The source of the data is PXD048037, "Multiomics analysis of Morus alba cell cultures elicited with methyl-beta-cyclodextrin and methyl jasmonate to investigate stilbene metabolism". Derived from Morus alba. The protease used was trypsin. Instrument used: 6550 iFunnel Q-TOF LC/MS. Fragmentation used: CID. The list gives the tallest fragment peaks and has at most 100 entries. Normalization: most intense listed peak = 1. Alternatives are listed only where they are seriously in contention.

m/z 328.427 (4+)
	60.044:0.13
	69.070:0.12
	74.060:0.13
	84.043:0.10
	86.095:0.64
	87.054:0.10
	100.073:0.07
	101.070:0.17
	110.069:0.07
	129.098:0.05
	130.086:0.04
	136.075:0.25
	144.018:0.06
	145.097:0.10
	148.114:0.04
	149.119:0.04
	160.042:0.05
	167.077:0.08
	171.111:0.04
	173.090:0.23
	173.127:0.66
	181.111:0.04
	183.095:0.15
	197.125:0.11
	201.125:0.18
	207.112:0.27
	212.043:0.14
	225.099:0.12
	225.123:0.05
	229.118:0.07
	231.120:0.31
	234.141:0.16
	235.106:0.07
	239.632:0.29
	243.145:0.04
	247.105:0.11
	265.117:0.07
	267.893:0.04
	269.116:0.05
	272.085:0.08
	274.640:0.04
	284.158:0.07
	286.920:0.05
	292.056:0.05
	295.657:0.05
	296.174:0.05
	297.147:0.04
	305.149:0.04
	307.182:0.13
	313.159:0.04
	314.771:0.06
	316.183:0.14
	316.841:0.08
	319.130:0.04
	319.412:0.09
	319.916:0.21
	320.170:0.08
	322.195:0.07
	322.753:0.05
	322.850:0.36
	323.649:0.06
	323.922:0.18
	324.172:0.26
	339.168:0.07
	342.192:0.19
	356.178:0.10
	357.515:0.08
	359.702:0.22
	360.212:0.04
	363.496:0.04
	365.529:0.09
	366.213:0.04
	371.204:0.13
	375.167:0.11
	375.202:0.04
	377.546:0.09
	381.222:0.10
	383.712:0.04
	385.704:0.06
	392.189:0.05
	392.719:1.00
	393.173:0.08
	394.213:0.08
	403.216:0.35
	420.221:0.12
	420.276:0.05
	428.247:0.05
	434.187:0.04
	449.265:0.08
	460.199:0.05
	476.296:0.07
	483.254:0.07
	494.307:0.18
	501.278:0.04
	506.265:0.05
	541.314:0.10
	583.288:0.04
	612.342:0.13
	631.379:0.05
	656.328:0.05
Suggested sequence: YTQISSHPLHK
Posterior probability: 99%
Molecular formula: C59H91N17O17; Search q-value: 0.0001; Observed mass: 1309.679 Da; Residues the ladder does not order: Y1-T2, P8-H10
Annotation: 74.060 is y1^2+, 494.307 is y4, 631.379 is y5, 316.183 is y5^2+, 359.702 is y6^2+, 403.216 is y7^2+, 265.117 is b2, 393.173 is b3, 506.265 is b4, 130.086 is y1-NH3, 476.296 is y4-H2O, 394.213 is y7-H2O^2+, 247.105 is b2-H2O, 375.167 is b3-H2O, 323.922 is precursor-H2O^4+, 324.172 is precursor-NH3^4+, 60.044 is Imm-S, 84.043 is Imm-Q-NH3, 86.095 is Imm-L/I, 101.070 is Imm-Q, 110.069 is Imm-H, 136.075 is Imm-Y